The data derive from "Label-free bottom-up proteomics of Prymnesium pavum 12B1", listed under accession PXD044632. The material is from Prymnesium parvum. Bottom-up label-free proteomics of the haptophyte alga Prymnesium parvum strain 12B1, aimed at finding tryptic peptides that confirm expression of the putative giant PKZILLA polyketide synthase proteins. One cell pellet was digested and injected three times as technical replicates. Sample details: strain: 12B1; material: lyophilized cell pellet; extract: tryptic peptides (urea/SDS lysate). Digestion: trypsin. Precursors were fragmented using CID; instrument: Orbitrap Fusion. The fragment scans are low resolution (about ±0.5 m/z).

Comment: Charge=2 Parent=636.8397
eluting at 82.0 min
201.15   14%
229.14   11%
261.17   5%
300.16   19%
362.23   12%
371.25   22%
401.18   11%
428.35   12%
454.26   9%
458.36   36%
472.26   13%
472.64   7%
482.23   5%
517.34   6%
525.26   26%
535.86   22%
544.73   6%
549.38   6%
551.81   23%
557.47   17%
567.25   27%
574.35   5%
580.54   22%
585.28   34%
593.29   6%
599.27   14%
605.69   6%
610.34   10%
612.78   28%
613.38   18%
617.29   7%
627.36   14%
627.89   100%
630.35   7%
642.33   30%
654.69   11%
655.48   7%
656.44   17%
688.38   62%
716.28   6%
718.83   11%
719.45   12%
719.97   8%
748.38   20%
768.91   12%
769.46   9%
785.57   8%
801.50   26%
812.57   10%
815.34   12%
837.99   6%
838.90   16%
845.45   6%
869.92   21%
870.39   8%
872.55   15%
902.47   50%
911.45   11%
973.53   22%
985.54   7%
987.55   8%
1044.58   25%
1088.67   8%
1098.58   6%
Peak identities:
- 458.36: y_4
- 557.47: y_5 +V
- 656.44: y_6 +V
- 785.57: y_7 +E
- 872.55: y_8 +S
- 987.55: y_9 +D
- 1088.67: y_10 +T
- 593.29: y_11 2+ +P
- 401.18: b_4
- 617.29: b_6 +SE
- 716.28: b_7 +V
- 815.34: b_8 +V
- 985.54: b_10 +GL
- 1098.58: b_11 +L
- 599.27: b_6-H2O
- 688.38: a_7
- 627.89: p-H2O 2+
Candidates, best first:
  SPTDSEVVGLLR [confident]
Modified residues: none
Molecular formula: C54H93N15O20
Monoisotopic mass: 1271.6721 Da
Precursor mass error: -5.7 ppm
Backbone bonds with an ion: 10 of 11
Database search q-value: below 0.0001
From protein: Uncharacterized protein (AB1Y20_010886, A0AB34IPR8)
Position in protein: 121-132
Precursor neutral mass: 1271.665 Da
Residues the ladder does not order: G9-L10